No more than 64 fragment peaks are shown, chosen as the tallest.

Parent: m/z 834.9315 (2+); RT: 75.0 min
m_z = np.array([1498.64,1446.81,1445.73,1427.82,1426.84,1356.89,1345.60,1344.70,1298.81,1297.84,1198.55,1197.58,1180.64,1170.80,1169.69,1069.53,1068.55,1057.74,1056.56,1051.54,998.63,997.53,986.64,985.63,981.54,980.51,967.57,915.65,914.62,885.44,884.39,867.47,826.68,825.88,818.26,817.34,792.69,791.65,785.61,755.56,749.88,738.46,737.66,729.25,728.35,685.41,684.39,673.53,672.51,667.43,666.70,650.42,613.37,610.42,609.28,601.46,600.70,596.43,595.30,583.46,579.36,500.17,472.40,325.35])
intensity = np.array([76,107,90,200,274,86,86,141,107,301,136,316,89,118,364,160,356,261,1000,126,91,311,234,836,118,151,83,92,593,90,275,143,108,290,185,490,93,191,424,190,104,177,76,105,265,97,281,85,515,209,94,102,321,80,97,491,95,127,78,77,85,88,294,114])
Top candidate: NQEQLAAELAEFTAK(+6)
Match probability: 0.99
Modifications: a heavy SILAC label on K15
Formula: C66[13C]6H115N19O26
Calculated monoisotopic mass: 1667.8462 Da
Error: +1.3 ppm
Share of listed intensity explained: 82%
Bond coverage: 12 of 14
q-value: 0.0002
Source protein: Radixin (Rdx, P26043)
Residues: 413-427
Protein's organism: Mus musculus
Measured neutral mass: 1667.848 Da
Order taken from the database: N1-Q2, A14-K15
Interpreted peaks:
y_3 325.35
y_4 472.40
b_4 500.17
y_5-H2O 583.46
b_5-H2O 595.30
b_5-NH3 596.43
y_5 601.46
b_5 613.37
b_6-NH3 667.43
y_6 672.51
y_6 iso1 673.53
b_6 684.39
b_6 iso1 685.41
b_7-NH3 738.46
b_7 755.56
y_7 785.61
p-H2O²⁺ 825.88
b_8-NH3 867.47
b_8 884.39
b_8 iso1 885.44
y_8 914.62
y_8 iso1 915.65
y_9-H2O 967.57
b_9-NH3 980.51
b_9-NH3 iso1 981.54
y_9 985.63
y_9 iso1 986.64
b_9 997.53
b_9 iso1 998.63
b_10-NH3 1051.54
y_10 1056.56
y_10 iso1 1057.74
b_10 1068.55
b_10 iso1 1069.53
y_11 1169.69
y_11 iso1 1170.80
b_11-NH3 1180.64
b_11 1197.58
b_11 iso1 1198.55
y_12 1297.84
y_12 iso1 1298.81
b_12 1344.70
b_12 iso1 1345.60
y_13 1426.84
y_13 iso1 1427.82
b_13 1445.73
b_14-H2O 1498.64

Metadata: The sample was sourced from Mus musculus. Sample details: strain: TtT/GF; material: cultured cells; silac mix: vehicle (light) and SB431542 TGFβ receptor I inhibitor (heavy); fraction: fraction 3. Cleavage enzyme: trypsin. Measured on LTQ Orbitrap. Fragment m/z values are accurate only to about 0.5.